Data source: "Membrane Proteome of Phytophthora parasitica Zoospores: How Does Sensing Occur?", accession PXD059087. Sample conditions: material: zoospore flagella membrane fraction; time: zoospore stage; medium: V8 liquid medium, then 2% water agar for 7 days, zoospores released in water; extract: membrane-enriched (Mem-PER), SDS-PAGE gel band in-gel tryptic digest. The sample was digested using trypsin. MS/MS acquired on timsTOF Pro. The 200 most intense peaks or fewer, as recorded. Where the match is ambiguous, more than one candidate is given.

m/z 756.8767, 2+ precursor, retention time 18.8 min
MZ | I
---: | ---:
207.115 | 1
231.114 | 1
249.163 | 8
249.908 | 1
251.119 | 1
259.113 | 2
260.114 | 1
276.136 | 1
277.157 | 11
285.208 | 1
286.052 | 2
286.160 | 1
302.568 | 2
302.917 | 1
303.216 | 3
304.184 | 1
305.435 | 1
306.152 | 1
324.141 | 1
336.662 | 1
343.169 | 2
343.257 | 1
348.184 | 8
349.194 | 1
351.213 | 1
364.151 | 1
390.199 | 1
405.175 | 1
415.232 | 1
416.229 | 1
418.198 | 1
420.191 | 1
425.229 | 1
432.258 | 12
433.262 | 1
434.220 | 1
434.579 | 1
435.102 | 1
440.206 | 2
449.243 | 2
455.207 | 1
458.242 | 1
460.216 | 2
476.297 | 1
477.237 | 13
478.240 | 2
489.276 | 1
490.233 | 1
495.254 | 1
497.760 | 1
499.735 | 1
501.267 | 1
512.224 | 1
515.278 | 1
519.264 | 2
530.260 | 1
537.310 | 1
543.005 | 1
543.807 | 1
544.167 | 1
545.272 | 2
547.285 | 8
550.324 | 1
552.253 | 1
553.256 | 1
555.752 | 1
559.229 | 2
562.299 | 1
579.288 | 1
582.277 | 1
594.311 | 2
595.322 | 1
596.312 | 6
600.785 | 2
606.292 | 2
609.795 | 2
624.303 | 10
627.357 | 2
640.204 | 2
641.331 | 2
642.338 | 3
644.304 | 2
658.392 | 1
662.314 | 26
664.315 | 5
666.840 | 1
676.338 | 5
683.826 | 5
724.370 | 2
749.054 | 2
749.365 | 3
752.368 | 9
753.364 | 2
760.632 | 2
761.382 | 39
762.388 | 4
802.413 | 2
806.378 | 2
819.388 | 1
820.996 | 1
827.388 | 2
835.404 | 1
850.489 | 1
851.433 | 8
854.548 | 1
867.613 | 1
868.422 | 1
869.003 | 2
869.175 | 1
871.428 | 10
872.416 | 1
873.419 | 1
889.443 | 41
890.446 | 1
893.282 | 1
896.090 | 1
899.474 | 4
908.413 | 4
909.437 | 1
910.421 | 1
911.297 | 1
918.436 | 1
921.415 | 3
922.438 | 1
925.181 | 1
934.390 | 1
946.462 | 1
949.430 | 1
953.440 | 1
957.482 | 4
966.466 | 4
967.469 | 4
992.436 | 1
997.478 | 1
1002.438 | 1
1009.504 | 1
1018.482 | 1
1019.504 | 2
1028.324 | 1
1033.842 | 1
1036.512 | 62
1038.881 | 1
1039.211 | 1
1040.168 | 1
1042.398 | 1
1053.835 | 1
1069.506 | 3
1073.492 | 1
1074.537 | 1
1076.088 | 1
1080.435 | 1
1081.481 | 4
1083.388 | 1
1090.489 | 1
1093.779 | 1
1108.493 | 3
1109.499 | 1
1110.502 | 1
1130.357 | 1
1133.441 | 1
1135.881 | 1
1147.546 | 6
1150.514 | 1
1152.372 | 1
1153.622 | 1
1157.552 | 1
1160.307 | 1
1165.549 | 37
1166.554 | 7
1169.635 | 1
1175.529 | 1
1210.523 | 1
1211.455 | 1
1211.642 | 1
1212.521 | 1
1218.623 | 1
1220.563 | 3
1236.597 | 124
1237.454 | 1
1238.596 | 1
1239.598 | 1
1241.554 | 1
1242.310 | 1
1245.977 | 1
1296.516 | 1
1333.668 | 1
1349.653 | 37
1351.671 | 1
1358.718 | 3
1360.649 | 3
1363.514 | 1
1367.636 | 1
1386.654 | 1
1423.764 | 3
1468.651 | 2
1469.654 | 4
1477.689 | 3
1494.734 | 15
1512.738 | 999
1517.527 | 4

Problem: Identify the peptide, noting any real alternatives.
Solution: YLAEFQVDDERK
ID confidence: 99%

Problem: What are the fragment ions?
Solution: 249.163 = a2; 277.157 = b2; 303.216 = y2; 415.232 = y3-NH3; 432.258 = y3; 433.262 = y3+i; 449.243 = a4; 477.237 = b4; 478.240 = b4+i; 490.233 = FQVD internal; 530.260 = y4-NH3; 547.285 = y4; 596.312 = a5; 606.292 = b5-H2O; 609.795 = y10-H2O²⁺; 624.303 = b5; 644.304 = y5-H2O; 662.314 = y5; 683.826 = b11²⁺; 724.370 = a6; 752.368 = b6; 761.382 = y6; 762.388 = y6+i; 851.433 = b7; 871.428 = y7-H2O; 872.416 = y7-NH3; 873.419 = y7-NH3+i; 889.443 = y7; 890.446 = y7+i; 949.430 = b8-NH3; 966.466 = b8; 967.469 = b8+i; 1036.512 = y8; 1081.481 = b9; 1147.546 = y9-H2O; 1165.549 = y9; 1166.554 = y9+i; 1210.523 = b10; 1236.597 = y10; 1512.738 = precursor

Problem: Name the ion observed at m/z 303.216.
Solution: Peak m/z 303.216 -> y2: the last 2 residues (RK), charge 1+.